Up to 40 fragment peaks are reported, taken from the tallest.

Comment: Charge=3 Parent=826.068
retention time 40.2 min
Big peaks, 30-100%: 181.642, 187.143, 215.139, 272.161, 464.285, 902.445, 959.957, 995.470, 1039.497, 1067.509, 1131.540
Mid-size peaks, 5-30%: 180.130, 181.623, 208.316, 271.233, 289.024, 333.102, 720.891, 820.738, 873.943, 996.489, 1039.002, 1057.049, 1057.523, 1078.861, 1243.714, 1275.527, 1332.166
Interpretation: TLGAGSAN(deam)GPAVNEGRDIESDGFIK (0.90)
PTMs: deamidation on N8
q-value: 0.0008
From protein: Uncharacterized vacuolar membrane protein YNL115C (YNL115C, P53925)
Residues: 37-61
Species: Saccharomyces cerevisiae
Neutral mass: 2475.182 Da
Order not shown by the fragments: T1-L2, P10-D21, G22-K25
Labelled peaks:
- 464.29: y4
- 873.94: y16 2+
- 902.45: y17 2+
- 959.96: y18 2+
- 995.47: y19 2+
- 1039.00: y20 2+
- 1067.51: y21 2+
- 1131.54: y23 2+
- 215.14: b2
- 272.16: b3
- 187.14: a2
- 1039.50: y20 2+ M+1

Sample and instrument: Organism of origin: Saccharomyces cerevisiae. The peptides result from digestion with trypsin. Data were collected with HCD fragmentation on Orbitrap Eclipse.